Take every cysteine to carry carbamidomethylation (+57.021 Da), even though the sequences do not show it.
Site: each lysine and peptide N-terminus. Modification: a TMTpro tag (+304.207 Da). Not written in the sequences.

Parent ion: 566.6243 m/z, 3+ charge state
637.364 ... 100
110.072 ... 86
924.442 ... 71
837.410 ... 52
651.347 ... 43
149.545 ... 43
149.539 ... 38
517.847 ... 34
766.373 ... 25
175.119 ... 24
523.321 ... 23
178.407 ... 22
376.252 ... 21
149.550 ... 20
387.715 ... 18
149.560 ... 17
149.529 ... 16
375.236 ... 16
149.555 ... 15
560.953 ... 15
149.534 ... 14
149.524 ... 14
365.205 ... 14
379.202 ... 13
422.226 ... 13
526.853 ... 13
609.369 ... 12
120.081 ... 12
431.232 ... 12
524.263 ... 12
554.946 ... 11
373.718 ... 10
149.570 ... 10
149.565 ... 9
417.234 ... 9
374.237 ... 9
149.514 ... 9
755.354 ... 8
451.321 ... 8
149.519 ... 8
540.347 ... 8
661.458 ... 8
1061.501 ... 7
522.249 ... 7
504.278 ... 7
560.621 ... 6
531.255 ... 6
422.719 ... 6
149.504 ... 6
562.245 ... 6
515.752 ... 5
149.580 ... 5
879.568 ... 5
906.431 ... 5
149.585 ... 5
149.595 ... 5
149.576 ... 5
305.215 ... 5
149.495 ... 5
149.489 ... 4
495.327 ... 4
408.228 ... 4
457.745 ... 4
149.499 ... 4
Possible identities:
* AFNHSADFETVR (99%)
PTMs: only the fixed ones
Formula: C69[13C]7H113N19[15N]2O23
Monoisotopic mass: 1696.8494 Da
Mass error: +1.0 ppm
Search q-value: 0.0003
Protein: Actin-related protein 2 (ACTR2, P61160)
Observed mass: 1696.851 Da
Peptide ends: one end was not made by the enzyme
Stretches of unproven order: T10-V11
Fragment ions:
* 110.072 = Imm-H
* 120.081 = Imm-F
* 175.119 = y1
* 305.215 = cleaved tag
* 375.236 = y3
* 376.252 = b1
* 379.202 = b4-NH3++
* 387.715 = b4++
* 422.226 = b5-H2O++
* 422.719 = b5-NH3++
* 431.232 = b5++
* 457.745 = b6-H2O++
* 495.327 = a2
* 504.278 = y4
* 515.752 = b7-NH3++
* 522.249 = y9-H2O++
* 523.321 = b2
* 524.263 = b7++
* 531.255 = y9++
* 560.621 = precursor-H2O+++
* 560.953 = precursor-NH3+++
* 609.369 = a3
* 637.364 = b3
* 651.347 = y5
* 766.373 = y6
* 837.410 = y7
* 906.431 = y8-H2O
* 924.442 = y8
* 1061.501 = y9

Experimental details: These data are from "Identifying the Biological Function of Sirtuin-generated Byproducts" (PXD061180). Taxon: Homo sapiens. HCT116 NP-40 lysates treated 30 min with 1 mM metabolite or water, heated 48-58 °C, soluble fraction pooled, SP3 trypsin/LysC digestion, TMTpro labelling, basic RP fractionation (12 fractions), nanoLC-MS/MS on Orbitrap Fusion Lumos, HCD MS2. The enzyme used for digestion was trypsin. MS instrument: Orbitrap Fusion Lumos | fragmentation: HCD.